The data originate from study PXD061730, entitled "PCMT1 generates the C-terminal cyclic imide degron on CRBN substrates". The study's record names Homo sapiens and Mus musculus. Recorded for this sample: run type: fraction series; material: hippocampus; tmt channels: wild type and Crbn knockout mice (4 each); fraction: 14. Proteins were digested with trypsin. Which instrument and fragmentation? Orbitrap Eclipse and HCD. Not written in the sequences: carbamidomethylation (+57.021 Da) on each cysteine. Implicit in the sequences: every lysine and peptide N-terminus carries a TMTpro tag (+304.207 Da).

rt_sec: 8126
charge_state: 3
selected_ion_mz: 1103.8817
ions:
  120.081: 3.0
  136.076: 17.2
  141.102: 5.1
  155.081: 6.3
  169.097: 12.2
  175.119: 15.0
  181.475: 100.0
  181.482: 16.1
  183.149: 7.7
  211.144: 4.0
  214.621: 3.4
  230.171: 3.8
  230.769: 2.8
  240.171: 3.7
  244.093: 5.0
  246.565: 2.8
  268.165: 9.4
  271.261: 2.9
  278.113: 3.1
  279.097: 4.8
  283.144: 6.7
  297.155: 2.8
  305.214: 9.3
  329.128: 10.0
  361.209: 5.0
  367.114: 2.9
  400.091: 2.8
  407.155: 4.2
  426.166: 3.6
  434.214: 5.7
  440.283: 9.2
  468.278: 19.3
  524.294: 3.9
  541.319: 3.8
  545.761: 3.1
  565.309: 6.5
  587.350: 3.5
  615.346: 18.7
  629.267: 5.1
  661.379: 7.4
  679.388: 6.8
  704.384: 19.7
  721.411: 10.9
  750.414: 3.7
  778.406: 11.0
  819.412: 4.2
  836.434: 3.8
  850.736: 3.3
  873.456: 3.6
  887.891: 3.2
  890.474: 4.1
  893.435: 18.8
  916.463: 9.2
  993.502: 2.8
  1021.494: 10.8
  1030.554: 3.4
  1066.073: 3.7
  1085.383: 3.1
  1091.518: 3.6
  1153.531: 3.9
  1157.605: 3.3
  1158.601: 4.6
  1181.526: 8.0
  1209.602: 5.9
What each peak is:
mz,ion
120.08,immonium F
136.08,immonium Y
175.12,y1
268.17,PAV internal
278.11,GYG internal
305.21,intact tag
329.13,CPA internal
361.21,y5(2+)
407.16,YDQ internal
426.17,FYD internal
434.21,YNR internal
440.28,a1
468.28,b1
541.32,y4-NH3
587.35,a2
615.35,b2
704.38,y5-NH3
721.41,y5
750.41,a3
778.41,b3
819.41,y6-NH3
836.43,y6
893.44,b4
916.46,y7-NH3
993.50,a5
1021.49,b5
1153.53,a6
1157.61,y9-NH3
1158.60,y9-NH3 M+1
1181.53,b6
Candidate sequences:
1. YFYDQCPAVAGYGPIEQLPDYNRIR (prob. 90%)
Modifications: only the fixed ones; Molecular formula: C145[13C]7H222N36[15N]2O43S; Calculated mass: 3308.6249 Da; Protein match: Cytochrome b-c1 complex subunit 1, mitochondrial (Uqcrc1, Q9CZ13); Location: 448-472; Species: Mus musculus; Residues the ladder does not order: P7-P19, Y21-I24